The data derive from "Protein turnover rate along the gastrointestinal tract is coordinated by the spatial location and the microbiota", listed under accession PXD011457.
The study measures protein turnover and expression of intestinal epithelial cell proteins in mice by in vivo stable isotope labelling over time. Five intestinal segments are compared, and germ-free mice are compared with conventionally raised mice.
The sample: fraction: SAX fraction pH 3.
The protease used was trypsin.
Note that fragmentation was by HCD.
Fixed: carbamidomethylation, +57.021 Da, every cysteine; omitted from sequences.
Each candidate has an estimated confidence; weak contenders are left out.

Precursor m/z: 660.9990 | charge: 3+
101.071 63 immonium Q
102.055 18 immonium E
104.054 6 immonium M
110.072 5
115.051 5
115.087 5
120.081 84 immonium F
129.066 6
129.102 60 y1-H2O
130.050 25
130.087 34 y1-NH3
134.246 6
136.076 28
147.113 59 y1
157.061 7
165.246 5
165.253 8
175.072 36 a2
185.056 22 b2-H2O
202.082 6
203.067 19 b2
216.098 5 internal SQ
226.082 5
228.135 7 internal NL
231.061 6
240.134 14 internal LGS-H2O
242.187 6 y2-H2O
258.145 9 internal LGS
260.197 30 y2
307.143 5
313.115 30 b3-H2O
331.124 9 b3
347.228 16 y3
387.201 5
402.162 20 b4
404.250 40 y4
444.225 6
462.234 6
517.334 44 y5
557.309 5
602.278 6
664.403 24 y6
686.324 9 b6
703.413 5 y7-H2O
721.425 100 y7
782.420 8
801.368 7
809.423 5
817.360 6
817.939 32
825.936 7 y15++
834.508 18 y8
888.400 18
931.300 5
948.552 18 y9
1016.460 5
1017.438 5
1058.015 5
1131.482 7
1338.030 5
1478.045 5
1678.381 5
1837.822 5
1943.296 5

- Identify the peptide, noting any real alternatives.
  {"DSQAQRM(+15.99)AENLGFLGSLK": 0.99}

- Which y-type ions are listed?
  y1, y2, y3, y4, y5, y6, y7, y8, y9 and y15.